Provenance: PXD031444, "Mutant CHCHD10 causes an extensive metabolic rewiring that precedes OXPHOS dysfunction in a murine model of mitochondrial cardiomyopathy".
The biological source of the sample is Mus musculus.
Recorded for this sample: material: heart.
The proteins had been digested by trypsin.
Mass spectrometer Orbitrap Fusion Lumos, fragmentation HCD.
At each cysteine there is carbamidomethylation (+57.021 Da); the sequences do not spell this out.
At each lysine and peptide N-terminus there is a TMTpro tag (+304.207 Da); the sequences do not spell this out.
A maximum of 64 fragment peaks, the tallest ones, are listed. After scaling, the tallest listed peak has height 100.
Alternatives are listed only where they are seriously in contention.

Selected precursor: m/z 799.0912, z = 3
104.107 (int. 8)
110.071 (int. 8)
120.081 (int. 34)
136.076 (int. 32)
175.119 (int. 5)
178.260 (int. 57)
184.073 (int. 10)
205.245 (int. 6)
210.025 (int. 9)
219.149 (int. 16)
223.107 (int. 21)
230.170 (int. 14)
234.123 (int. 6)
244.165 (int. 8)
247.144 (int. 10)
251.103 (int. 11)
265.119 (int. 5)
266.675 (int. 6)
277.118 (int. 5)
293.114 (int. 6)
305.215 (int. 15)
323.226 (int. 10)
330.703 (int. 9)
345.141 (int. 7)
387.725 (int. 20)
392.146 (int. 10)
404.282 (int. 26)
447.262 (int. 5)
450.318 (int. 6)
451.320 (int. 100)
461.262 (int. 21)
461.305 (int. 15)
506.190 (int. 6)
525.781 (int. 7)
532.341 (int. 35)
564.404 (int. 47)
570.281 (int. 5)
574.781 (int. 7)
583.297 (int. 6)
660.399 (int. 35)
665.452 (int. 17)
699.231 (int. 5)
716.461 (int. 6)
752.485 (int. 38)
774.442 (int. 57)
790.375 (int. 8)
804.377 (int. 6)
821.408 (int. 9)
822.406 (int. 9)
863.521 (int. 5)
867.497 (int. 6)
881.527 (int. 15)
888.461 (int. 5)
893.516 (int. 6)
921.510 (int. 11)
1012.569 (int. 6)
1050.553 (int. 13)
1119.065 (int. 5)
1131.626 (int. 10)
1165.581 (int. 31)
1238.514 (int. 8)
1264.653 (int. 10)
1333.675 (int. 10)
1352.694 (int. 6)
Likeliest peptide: VGAQNFEDVSYESTLK, probability 99%
Elemental formula: C94[13C]14H169N21[15N]4O35; Calculated mass: 2394.2564 Da; Precursor error: -1.9 ppm; Explained intensity: 64%; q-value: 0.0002; Residues the ladder does not order: S10-Y11
Fragment ions:
ion	m/z
imm(F)	120.081
imm(Y)	136.076
internal SY-CO	223.107
internal SY	251.103
internal YE-CO	265.119
internal FE	277.118
internal YE	293.114
intact tag	305.215
internal FED	392.146
b1	404.282
y1	451.320
b2	461.305
internal NFED	506.190
b3	532.341
y2	564.404
b4	660.399
y3	665.452
y4	752.485
b5	774.442
y5-H2O	863.521
y5	881.527
a6	893.516
b6	921.510
b7	1050.553
y7	1131.626
b8	1165.581
b9	1264.653
b10-H2O	1333.675